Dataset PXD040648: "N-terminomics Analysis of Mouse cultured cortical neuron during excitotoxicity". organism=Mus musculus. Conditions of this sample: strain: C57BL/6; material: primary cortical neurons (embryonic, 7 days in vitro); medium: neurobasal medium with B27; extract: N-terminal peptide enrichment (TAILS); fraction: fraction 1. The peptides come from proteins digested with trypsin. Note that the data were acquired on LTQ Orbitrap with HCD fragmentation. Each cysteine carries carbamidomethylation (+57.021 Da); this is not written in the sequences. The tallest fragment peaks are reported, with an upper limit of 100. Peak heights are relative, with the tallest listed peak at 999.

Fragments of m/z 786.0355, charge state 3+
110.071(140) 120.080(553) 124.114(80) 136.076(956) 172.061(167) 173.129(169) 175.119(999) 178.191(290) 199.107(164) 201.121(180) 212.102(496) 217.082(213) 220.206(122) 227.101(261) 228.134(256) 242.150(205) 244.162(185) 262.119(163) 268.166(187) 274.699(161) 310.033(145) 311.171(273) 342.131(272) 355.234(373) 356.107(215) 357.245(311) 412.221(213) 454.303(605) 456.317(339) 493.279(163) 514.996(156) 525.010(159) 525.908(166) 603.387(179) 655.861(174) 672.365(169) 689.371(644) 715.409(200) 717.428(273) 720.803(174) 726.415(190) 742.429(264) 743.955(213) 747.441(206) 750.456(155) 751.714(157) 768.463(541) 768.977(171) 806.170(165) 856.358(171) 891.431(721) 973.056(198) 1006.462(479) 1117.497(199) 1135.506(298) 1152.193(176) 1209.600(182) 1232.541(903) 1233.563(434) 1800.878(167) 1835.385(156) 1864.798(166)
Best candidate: [+28.0313]-VNIVFNYDMPEDSDTYLHR [90%]
PTMs: dimethylation on the N-terminus | Theoretical neutral mass: 2355.0841 Da | Error: +0.2 ppm | Bond coverage: 10 of 18 | Species: Mus musculus
Identified fragments:
ion	m/z
y1+ +R	175.119
y5+	689.371
y7+ +SD	891.431
y8+ +D	1006.462
y9+ +E	1135.506
y10+ +P	1232.541
b2+ +[+28.0313]-VN	242.150
b3+ +I	355.234
b4+ +V	454.303
b6+ +FN	715.409
y9-H2O+	1117.497
int(PE-CO)	199.107
int(DT)	217.082
int(PE)	227.101
int(NI)	228.134
int(FN)	262.119
int(PED)	342.131
imm. H	110.071
imm. F	120.080
imm. Y	136.076